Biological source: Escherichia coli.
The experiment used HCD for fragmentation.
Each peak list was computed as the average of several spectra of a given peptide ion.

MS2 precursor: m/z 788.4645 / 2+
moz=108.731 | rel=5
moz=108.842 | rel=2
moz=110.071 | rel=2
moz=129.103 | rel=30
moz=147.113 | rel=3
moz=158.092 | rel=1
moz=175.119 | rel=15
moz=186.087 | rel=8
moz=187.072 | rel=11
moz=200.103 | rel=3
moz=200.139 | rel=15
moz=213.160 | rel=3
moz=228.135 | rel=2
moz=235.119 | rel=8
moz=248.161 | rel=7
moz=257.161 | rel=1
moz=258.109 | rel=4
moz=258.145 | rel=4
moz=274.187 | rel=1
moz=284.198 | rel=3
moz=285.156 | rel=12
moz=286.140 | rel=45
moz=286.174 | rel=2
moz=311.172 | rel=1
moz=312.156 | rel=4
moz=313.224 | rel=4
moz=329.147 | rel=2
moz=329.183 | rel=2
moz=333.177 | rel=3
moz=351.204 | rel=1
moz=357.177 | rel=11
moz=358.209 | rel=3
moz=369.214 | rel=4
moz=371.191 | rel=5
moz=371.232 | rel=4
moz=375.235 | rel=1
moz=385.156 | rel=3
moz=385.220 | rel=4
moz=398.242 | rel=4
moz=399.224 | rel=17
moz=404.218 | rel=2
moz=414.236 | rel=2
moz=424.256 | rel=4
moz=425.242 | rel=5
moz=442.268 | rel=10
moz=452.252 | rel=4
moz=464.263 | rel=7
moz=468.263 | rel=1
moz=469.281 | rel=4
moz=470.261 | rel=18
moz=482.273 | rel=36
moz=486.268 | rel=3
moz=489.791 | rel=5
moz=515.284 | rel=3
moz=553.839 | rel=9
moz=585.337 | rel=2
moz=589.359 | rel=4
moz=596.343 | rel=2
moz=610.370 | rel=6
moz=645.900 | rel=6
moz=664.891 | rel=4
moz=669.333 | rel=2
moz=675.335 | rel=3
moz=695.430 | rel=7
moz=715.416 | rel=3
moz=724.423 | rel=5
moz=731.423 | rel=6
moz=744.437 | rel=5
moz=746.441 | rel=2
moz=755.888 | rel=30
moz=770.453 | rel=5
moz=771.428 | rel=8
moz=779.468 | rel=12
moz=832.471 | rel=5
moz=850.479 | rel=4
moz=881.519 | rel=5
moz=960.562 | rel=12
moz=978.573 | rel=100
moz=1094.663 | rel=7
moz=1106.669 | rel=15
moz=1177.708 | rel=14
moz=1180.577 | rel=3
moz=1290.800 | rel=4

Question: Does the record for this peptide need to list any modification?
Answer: Yes. Modification entry: deamidation on Q2.

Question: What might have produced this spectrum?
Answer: GQ[+0.9840]VLAKPGTIKPHTK
How sure: 99%
Could also be: none

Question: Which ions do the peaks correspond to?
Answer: y9 = 978.573; b3 = 286.140; y4 = 482.273; y1-H2O = 129.103; b5 = 470.261; b4 = 399.224; int. AK = 200.139; y10 = 1106.669; y11 = 1177.708; y9-H2O = 960.562; b2 = 187.072; a5 = 442.268; y10++ = 553.839; int. PH = 235.119; b11 = 1094.663; y4-H2O = 464.263; y2 = 248.161; y12++ = 645.900; y5 = 610.370; y9++ = 489.791; y8 = 881.519; int. LAK = 313.224; a3 = 258.145; a4 = 371.232; y11++ = 589.359; y12 = 1290.800; b5-H2O = 452.252; b13++ = 664.891; y3 = 385.220; int. PGTI = 369.214; int. VL = 213.160; int. VLA = 284.198; b14++ = 715.416; y1 = 147.113; Imm-H = 110.071

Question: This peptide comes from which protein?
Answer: Elongation factor Tu 2 (tufB, P0CE48), residues 290 to 304; it is shared, with other genes numbering 1.

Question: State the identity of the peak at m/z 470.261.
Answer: Identity of m/z 470.261: b5 - the first 5 residues (GQVLA), charge 1+.